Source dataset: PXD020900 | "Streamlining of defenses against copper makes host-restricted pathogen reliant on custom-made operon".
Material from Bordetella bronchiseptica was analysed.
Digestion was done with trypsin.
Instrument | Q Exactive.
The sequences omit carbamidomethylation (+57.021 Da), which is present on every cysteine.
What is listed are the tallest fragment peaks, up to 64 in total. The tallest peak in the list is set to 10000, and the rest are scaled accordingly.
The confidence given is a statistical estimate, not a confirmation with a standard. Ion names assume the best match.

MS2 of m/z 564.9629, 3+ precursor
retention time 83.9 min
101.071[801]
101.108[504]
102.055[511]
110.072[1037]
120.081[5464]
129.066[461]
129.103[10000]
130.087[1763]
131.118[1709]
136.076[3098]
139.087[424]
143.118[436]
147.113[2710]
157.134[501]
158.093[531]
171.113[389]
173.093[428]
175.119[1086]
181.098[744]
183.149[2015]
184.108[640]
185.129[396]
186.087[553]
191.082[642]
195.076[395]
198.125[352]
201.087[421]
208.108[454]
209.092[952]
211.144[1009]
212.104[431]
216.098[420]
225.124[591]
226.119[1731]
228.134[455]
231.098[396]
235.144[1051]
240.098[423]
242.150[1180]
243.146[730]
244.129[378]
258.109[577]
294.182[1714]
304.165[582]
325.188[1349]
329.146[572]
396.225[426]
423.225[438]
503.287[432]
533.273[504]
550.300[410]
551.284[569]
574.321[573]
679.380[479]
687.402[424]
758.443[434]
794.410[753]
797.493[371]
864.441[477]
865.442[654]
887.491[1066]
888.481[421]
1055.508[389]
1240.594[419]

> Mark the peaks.
y1 (147.113) | y2 (294.182) | y3 (423.225) | y4 (551.284) | y5 (679.380) | y6 (794.410) | y8 (1055.508) | y10 (1240.594) | b2 (243.146) | y1-H2O (129.103) | y1-NH3 (130.087) | y4-H2O (533.273) | b2-NH3 (226.119) | b5-NH3 (550.300) | a1 (101.108) | int. NPL (325.188) | int. PLNA (396.225) | immonium Q (101.071) | immonium E (102.055) | immonium F (120.081)

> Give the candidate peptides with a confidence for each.
KNPLNANFDKQEFK
Match confidence: firm, 99%
Runners-up: none

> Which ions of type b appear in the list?
b2.

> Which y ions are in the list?
y1, y2, y3, y4, y5, y6, y8 and y10.